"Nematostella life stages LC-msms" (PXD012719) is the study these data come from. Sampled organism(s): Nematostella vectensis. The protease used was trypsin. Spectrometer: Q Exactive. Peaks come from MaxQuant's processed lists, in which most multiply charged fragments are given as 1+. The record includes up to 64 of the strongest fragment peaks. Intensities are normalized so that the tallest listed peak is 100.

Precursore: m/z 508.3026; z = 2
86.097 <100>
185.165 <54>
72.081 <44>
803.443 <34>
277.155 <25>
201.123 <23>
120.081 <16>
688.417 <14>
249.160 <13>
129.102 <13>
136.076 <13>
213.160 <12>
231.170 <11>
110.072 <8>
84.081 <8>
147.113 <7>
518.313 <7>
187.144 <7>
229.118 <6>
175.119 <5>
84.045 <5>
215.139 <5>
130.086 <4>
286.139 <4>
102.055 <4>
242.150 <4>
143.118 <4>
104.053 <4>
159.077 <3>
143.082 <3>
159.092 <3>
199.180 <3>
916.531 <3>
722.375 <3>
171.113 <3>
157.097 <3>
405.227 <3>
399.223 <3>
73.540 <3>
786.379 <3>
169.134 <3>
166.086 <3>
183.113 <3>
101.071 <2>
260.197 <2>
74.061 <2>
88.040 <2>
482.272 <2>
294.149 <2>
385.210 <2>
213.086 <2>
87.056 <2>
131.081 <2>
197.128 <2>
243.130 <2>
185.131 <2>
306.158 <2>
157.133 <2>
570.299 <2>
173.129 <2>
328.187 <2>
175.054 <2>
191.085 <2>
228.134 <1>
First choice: VIDGLLVMR
Match confidence: high
Chemical formula: C45H82N12O12S; Theoretical neutral mass: 1014.5896 Da; Explained intensity: 61%; Backbone bonds with an ion: 8 of 8; Protein: Peptidyl-prolyl cis-trans isomerase (NEMVEDRAFT_v1g165372, A7S1Q9); Protein positions: 141-149; Protein's organism: Nematostella vectensis; Precursor neutral mass: 1014.591 Da; Stretches of unproven order: none
Peaks accounted for: 175.119 [y1]; 306.158 [y2]; 405.227 [y3]; 518.313 [y4]; 688.417 [y6]; 803.443 [y7]; 916.531 [y8]; 213.160 [b2]; 328.187 [b3]; 385.210 [b4]; 185.165 [a2]; 143.118 [internal GL-CO]; 171.113 [internal GL]; 201.123 [internal ID-CO]; 229.118 [internal ID]; 286.139 [internal IDG]; 399.223 [internal IDGL]; 72.081 [imm(V)]; 86.097 [imm(L/I)]; 88.040 [imm(D)]; 104.053 [imm(M)]